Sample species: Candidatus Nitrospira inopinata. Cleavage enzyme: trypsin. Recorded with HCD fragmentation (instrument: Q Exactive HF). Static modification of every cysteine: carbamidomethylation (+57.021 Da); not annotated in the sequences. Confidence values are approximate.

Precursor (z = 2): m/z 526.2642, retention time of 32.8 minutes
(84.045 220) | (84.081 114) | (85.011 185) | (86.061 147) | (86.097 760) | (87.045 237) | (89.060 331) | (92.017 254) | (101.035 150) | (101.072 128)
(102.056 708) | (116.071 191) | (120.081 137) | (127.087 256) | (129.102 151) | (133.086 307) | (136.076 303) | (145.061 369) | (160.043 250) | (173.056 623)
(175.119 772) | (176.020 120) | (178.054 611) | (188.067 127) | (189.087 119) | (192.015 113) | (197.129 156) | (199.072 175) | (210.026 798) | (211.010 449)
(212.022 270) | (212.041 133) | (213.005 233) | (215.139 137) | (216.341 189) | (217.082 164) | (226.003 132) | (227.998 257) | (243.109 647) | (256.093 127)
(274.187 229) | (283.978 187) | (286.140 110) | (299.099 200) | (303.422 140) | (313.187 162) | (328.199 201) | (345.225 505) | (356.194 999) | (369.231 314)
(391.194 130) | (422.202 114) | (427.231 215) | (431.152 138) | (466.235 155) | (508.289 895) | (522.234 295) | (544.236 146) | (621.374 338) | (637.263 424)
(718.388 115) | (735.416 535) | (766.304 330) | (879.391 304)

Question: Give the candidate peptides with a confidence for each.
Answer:
* (+43.01)-GSENLYAVR [0.85]

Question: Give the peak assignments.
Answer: imm(E-H2O) 84.045 | imm(L/I) 86.097 | b1 101.035 | imm(E) 102.056 | imm(Y) 136.076 | y1 175.119 | b2 188.067 | y2 274.187 | b3-H2O 299.099 | y3-NH3 328.199 | y3 345.225 | b4 431.152 | y4 508.289 | b5 544.236 | y5 621.374 | y6-NH3 718.388 | y6 735.416

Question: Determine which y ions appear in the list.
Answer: y1, y2, y3, y4, y5 and y6.

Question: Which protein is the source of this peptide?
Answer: ABC transporter, ATP-binding component, Fe3+ transport system (fbpC, A0A0S4KQY5), residues 324 to 332.